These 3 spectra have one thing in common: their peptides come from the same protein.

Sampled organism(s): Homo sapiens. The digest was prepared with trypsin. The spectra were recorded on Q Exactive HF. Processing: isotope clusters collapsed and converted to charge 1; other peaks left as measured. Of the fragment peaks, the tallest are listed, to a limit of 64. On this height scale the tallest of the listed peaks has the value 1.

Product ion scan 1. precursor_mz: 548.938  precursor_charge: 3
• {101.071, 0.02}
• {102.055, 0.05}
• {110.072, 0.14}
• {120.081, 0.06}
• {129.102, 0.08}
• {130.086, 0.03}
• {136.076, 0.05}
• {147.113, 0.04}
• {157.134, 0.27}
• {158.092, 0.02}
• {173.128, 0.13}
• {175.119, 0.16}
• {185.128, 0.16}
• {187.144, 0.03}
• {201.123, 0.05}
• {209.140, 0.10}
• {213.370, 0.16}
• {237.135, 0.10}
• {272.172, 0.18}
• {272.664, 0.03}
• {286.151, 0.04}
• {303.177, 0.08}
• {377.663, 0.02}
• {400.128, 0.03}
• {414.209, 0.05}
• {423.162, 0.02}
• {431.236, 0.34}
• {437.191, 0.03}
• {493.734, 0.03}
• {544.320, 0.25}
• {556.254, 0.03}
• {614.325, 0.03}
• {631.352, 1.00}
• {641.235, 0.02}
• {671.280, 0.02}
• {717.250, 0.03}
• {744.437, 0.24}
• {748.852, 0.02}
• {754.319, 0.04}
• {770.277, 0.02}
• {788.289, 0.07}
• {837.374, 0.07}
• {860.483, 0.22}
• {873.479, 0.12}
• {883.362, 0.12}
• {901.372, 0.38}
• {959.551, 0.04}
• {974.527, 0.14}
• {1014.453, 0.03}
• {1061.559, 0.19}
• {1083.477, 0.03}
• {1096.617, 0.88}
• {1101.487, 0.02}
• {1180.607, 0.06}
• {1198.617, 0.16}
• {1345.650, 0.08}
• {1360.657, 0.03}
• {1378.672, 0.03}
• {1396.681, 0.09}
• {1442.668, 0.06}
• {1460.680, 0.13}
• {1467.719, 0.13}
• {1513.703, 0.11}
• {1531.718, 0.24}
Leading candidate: LADM[+15.9949]HSTEISLQQR - 99%
Interpreted peaks: immonium Q 101.07, immonium E 102.06, immonium H 110.07, a2+ 157.13, y1-NH3+ 158.09, IS-CO internal 173.13, y1+ 175.12, b2+ 185.13, IS internal 201.12, y4++ 272.66, y2-NH3+ 286.15, y2+ 303.18, b7-H2O++ 377.66, DM[+15.9949]H internal 400.13, y3-NH3+ 414.21, y3+ 431.24, y4+ 544.32, y5-NH3+ 614.33, y5+ 631.35, b6+ 671.28, y6+ 744.44, b7-H2O+ 754.32, b8-CH4SO+ 837.37, y7+ 873.48, b8-H2O+ 883.36, b8+ 901.37, y8+ 974.53, b9+ 1014.45, y9+ 1061.56, b10-H2O+ 1083.48, b10+ 1101.49, y10-H2O+ 1180.61, y10+ 1198.62, y11+ 1345.65, y12-CH4SO+ 1396.68, y12-H2O+ 1442.67, y12+ 1460.68, y13-CH4SO+ 1467.72, y13-H2O+ 1513.70, y13+ 1531.72

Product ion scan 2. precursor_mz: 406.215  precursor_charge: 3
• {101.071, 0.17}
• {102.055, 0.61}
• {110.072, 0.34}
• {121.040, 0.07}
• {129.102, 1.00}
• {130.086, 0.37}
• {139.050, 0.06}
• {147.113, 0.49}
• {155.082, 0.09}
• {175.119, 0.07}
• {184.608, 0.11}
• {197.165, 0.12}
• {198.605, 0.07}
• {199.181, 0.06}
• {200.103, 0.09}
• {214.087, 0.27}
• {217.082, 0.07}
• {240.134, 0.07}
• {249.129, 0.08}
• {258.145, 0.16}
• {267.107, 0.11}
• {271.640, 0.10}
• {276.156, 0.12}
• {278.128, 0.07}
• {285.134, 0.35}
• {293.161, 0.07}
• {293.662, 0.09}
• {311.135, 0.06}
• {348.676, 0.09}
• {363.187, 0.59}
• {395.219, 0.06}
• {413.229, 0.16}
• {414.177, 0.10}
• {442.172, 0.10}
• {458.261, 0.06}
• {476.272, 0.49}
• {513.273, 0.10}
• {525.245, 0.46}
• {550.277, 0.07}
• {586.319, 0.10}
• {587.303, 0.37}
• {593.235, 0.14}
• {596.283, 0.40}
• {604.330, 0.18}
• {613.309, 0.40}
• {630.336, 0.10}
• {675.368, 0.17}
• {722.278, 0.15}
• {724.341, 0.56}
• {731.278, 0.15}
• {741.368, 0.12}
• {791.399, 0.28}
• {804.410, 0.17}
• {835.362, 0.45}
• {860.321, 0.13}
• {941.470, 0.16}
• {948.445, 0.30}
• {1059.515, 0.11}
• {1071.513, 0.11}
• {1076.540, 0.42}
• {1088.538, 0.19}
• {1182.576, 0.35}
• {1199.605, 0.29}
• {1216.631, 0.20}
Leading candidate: KFHEAQLSEK - 99%
Interpreted peaks: immonium Q 101.07, immonium E 102.06, immonium H 110.07, y1-H2O+ 129.10, y1-NH3+ 130.09, y1+ 147.11, b3-NH3++ 198.61, AQ internal 200.10, SE internal 217.08, y2-H2O+ 258.15, HE internal 267.11, b4++ 271.64, y2+ 276.16, FH internal 285.13, y5-H2O++ 293.66, y3+ 363.19, b3-H2O+ 395.22, b3+ 413.23, FHE internal 414.18, y4-H2O+ 458.26, y4+ 476.27, b4-NH3+ 525.25, y5-H2O+ 586.32, y5-NH3+ 587.30, b5-NH3+ 596.28, y5+ 604.33, b5+ 613.31, y6+ 675.37, b6-NH3+ 724.34, b6+ 741.37, y7+ 804.41, y9-NH3+ 1071.51, y9+ 1088.54, p+ 1216.63

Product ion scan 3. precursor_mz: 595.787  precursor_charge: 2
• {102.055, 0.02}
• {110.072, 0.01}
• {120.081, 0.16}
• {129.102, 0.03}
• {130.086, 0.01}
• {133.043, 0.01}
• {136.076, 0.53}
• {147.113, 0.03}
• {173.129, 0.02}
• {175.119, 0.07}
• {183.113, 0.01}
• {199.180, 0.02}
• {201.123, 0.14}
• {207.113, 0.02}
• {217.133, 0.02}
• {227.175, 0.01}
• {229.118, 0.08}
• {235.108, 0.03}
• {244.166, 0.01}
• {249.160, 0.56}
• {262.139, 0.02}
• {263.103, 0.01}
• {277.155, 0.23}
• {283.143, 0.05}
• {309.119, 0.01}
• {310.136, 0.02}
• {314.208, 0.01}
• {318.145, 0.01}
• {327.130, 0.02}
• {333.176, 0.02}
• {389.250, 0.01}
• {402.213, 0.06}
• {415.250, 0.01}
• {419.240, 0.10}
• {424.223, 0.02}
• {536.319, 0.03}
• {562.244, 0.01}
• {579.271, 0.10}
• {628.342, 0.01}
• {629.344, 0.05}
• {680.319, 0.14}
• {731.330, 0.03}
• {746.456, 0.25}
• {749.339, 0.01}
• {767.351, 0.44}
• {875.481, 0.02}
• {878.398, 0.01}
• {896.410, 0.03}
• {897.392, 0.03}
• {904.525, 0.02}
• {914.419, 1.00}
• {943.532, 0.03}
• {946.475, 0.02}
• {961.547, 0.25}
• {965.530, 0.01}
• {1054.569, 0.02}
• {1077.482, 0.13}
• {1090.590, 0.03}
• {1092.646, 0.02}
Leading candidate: LYFSTC[+57.0215]PFR - 99%
Interpreted peaks: immonium F 120.08, immonium C(cam) 133.04, immonium Y 136.08, y1+ 175.12, FS-CO internal 207.11, FS internal 235.11, a2+ 249.16, b2+ 277.16, y3-NH3+ 402.21, y3+ 419.24, b3+ 424.22, y4-NH3+ 562.24, y4+ 579.27, y5+ 680.32, y6-H2O+ 749.34, y6+ 767.35, y7-H2O+ 896.41, y7-NH3+ 897.39, y7+ 914.42, y8+ 1077.48

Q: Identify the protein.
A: Nuclear pore complex protein Nup155 (NUP155, O75694).

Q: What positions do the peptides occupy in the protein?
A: LYFSTCPFR (368-376), KFHEAQLSEK (766-775), LADMHSTEISLQQR (1101-1114).

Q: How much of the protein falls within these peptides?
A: 2% of the protein: 33 of 1391 residues.